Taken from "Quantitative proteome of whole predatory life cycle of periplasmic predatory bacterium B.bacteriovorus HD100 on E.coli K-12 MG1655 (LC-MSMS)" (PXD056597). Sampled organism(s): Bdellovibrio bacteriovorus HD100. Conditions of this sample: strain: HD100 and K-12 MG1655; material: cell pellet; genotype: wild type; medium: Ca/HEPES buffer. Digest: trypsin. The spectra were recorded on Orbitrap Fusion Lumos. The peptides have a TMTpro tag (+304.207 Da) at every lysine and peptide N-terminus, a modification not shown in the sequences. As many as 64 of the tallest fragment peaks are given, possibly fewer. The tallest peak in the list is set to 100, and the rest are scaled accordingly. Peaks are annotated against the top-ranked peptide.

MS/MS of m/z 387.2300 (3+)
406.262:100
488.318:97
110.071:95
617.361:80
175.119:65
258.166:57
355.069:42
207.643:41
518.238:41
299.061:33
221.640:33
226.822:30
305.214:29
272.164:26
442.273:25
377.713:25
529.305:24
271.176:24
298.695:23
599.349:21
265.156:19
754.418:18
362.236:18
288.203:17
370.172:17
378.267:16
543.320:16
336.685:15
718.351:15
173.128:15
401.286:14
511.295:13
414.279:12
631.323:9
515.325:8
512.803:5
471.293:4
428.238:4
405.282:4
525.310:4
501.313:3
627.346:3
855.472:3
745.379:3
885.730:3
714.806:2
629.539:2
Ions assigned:
- y1, 175.119
- y2, 288.203
- y3, 401.286
- y4, 488.318
- y5, 617.361
- y6, 754.418
- y6^2+, 377.713
- b1, 406.262
- b2, 543.320
- b2^2+, 272.164
- b3^2+, 336.685
- y2-NH3, 271.176
- y4-NH3, 471.293
- y5-H2O, 599.349
- b2-H2O, 525.310
- a1, 378.267
- a2, 515.325
- immonium H, 110.071
- cleaved tag, 305.214
Leading candidate: THESILR (0.99)
Error: +0.0 ppm
Explained intensity: 57%
Backbone bonds with an ion: 6 of 6
Protein: Cys/Met metabolism lyase (PLP-dependent) (Bd1386, Q6MN74)
Protein positions: 249-255
Precursor neutral mass: 1158.668 Da
Order not fixed by the main ion series: none